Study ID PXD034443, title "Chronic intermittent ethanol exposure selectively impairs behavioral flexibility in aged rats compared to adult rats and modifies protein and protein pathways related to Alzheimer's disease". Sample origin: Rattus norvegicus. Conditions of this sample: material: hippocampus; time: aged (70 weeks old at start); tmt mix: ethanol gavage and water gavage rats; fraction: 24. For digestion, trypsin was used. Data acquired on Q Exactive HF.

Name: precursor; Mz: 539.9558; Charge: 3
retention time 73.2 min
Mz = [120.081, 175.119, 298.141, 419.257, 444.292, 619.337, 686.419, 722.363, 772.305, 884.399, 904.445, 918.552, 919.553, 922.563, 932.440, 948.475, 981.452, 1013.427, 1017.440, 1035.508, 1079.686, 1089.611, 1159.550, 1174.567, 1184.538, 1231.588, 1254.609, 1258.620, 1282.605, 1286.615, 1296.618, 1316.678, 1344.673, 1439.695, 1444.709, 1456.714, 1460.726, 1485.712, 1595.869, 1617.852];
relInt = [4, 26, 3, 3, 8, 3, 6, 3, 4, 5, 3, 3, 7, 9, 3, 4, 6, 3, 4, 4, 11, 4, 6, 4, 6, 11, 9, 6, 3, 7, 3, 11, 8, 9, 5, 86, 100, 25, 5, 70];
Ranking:
#1 [TMTpro]-NFSGAELEGLVR with a sodium ion in place of a proton (+21.982 Da); the site is not settled (confidence 0.90)
Precursor neutral mass: 1616.846 Da
Peaks accounted for: 120.081 imm(F), 175.119 y1, 419.257 b1, 444.292 y4, 686.419 y6, 904.445 a6, 932.440 b6, 948.475 y9-NH3, 1035.508 y10-NH3, 1174.567 b8, 1231.588 b9, 1316.678 a10, 1344.673 b10, 1617.852 prec